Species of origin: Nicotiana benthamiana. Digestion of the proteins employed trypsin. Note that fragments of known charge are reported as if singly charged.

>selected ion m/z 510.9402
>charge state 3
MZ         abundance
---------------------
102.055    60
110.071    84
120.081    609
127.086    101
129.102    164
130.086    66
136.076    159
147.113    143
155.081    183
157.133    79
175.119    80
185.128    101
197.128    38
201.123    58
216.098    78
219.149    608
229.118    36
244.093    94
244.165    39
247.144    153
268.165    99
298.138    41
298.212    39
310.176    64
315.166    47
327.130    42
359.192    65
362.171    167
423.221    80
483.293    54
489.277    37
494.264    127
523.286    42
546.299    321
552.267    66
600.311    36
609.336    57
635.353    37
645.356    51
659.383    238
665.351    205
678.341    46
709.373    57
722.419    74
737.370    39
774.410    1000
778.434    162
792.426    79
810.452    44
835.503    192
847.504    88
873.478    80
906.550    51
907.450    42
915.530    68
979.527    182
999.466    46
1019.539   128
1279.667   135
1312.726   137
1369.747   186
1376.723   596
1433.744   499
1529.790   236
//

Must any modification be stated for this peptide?
Yes. On the peptide: oxidation on M8.

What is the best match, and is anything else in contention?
{"PGPGDKPM[+15.9949]IVVNYK": "probable, 85%"}

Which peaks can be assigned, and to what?
y1	147.113
y2	310.176
y4	523.286
y8	979.527
y11	1279.667
y12	1376.723
y13	1433.744
b2	155.081
y1-H2O	129.102
y1-NH3	130.086
y8-CH4SO	915.530
y12-CH4SO	1312.726
y13-CH4SO	1369.747
a2	127.086
int(GPGD)	327.130
immonium Y	136.076

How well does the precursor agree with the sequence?
Calc. m/z 510.9377, error +4.9 ppm.

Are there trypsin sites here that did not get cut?
None present.